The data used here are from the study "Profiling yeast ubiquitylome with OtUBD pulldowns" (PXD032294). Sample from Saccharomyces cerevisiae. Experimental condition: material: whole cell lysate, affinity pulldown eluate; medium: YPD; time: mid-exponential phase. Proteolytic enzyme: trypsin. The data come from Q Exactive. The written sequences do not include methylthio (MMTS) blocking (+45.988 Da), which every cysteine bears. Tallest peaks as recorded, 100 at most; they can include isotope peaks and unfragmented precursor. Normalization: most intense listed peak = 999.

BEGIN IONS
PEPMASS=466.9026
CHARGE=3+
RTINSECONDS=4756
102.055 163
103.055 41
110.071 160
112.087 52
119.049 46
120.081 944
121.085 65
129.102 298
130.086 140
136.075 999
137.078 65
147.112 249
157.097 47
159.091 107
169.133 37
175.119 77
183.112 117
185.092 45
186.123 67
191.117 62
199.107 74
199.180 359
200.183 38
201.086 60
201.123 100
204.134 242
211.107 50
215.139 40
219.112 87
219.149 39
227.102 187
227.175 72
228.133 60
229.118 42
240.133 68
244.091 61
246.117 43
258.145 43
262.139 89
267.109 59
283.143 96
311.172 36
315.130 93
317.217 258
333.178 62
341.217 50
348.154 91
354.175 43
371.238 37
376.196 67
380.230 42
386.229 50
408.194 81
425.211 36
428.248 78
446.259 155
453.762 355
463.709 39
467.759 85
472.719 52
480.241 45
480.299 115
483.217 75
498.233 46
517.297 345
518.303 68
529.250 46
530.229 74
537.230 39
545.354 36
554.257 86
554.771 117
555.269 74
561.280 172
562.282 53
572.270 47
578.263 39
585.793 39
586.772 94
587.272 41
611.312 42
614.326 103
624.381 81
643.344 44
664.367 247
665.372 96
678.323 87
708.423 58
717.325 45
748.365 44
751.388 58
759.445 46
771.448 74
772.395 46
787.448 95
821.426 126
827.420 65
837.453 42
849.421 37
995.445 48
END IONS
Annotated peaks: 102.055 (a1), 120.081 (imm(F)), 121.085 (imm(F) isotope), 129.102 (y1-H2O), 130.086 (y1-NH3), 136.075 (imm(Y)), 137.078 (imm(Y) isotope), 147.112 (y1), 186.123 (y2-H2O), 191.117 (internal-FA-CO), 201.086 (internal-EA), 204.134 (y2), 219.112 (internal-FA), 240.133 (b2-H2O), 244.091 (internal-NE), 258.145 (b2), 315.130 (internal-NEA), 317.217 (y3), 348.154 (internal-FAE), 354.175 (b3-H2O), 428.248 (y4-H2O), 446.259 (y4), 483.217 (b4-H2O), 517.297 (y5), 518.303 (y5 isotope), 554.257 (b5-H2O), 572.270 (b5), 664.367 (y6), 665.372 (y6 isotope), 717.325 (b6-H2O), 827.420 (y7)
Putative peptide: EKNEAYFAELGK
Assignment confidence: confident
Share of listed intensity explained: 51%; Species: Saccharomyces cerevisiae; Measured neutral mass: 1397.686 Da; Stretches of unproven order: E1-K2, N3-A5